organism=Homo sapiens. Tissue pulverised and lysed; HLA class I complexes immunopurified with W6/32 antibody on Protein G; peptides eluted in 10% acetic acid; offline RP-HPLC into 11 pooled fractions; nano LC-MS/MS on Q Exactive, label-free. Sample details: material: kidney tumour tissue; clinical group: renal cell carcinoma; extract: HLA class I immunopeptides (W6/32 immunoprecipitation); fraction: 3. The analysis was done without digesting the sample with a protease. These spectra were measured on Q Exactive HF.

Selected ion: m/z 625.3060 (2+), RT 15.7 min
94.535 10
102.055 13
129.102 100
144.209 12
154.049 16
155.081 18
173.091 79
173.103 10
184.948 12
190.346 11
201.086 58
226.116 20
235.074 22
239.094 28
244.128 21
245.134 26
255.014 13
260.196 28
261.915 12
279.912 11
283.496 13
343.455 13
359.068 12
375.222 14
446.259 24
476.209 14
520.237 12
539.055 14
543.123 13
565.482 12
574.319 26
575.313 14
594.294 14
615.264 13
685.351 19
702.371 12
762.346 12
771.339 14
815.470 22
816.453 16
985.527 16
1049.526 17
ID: AESM[Oxidation]LQQADKL (confident)
Theoretical neutral mass: 1248.6020 Da
Matched intensity: 36%
Bond coverage: 6 of 10
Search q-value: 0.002
Protein's organism: Homo sapiens
Observed mass: 1248.597 Da
Order not fixed by the main ion series: A1-E2, S3-L5, K10-L11
Peaks accounted for: y2 = 260.20 | y3 = 375.22 | y4 = 446.26 | y5 = 574.32 | y6 = 702.37 | y9 = 1049.53 | b2 = 201.09 | y6-NH3 = 685.35 | y9-CH4SO = 985.53 | a2 = 173.09 | imm. E = 102.06